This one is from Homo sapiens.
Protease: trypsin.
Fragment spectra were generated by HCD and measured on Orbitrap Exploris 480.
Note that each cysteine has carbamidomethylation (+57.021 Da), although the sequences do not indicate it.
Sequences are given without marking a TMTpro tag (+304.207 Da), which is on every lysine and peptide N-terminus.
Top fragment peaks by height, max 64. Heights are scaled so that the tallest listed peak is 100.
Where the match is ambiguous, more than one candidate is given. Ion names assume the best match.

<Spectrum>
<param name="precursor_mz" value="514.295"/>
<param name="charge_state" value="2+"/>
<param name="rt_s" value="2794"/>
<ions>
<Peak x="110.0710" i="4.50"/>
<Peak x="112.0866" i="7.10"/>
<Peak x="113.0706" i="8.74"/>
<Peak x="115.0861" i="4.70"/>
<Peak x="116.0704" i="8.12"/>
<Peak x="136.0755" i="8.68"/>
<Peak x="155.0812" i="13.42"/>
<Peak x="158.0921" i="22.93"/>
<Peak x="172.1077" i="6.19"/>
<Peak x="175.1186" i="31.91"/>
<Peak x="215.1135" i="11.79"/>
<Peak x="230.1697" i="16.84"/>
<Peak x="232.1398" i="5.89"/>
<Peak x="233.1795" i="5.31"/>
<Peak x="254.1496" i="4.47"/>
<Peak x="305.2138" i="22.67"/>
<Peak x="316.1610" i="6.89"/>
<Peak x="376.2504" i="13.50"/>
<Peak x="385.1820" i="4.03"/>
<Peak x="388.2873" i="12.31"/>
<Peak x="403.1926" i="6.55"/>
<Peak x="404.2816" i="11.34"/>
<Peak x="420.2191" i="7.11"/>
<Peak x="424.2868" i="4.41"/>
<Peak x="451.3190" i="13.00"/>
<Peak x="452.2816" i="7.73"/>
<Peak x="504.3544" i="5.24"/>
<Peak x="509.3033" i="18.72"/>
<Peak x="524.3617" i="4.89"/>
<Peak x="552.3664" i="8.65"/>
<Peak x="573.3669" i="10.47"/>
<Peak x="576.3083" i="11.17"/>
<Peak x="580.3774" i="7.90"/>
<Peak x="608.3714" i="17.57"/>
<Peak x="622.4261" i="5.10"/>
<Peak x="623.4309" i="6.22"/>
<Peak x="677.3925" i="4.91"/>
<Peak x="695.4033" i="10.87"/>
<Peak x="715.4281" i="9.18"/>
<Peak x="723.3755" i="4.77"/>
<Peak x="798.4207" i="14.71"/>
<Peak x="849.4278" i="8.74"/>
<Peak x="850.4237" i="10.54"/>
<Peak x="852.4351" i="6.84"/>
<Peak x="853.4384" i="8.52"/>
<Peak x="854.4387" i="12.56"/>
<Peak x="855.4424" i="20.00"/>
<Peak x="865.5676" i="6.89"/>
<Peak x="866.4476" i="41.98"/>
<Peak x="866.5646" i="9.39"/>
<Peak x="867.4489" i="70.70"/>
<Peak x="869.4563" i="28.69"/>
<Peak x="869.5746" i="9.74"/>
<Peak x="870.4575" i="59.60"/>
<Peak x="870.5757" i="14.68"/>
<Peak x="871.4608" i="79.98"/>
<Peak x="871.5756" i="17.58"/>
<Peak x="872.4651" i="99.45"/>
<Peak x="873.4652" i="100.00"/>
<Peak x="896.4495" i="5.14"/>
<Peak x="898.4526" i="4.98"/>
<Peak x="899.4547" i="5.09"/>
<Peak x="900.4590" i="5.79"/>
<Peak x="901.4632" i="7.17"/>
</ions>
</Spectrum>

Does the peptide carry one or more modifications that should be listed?
Modifications to report: none.

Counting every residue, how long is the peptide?
Length: 7 residues.

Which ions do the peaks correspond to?
175.1186 = y1+ +R, 232.1398 = y2+ +G, 420.2191 = y4+ +ST, 576.3083 = y6+ +GV, 452.2816 = b1+ +F, 509.3033 = b2+ +G, 608.3714 = b3+ +V, 695.4033 = b4+ +S, 158.0921 = y1-NH3+, 215.1135 = y2-NH3+, 316.1610 = y3-NH3+, 403.1926 = y4-NH3+, 677.3925 = b4-H2O+, 424.2868 = a1+, 580.3774 = a3+, 112.0866 = imm R-NH3, 305.2138 = cleaved tag

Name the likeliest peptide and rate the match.
FGVSTGR, 0.99

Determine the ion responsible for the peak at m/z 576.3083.
You are looking at y6+ at m/z 576.3083, which corresponds to the last 6 residues (GVSTGR), charge 1+.

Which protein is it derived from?
Neuroblast differentiation-associated protein AHNAK (AHNAK, Q09666), residues 314 to 320.

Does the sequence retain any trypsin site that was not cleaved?
No site was missed.

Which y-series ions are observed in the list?
y1, y2, y4 and y6.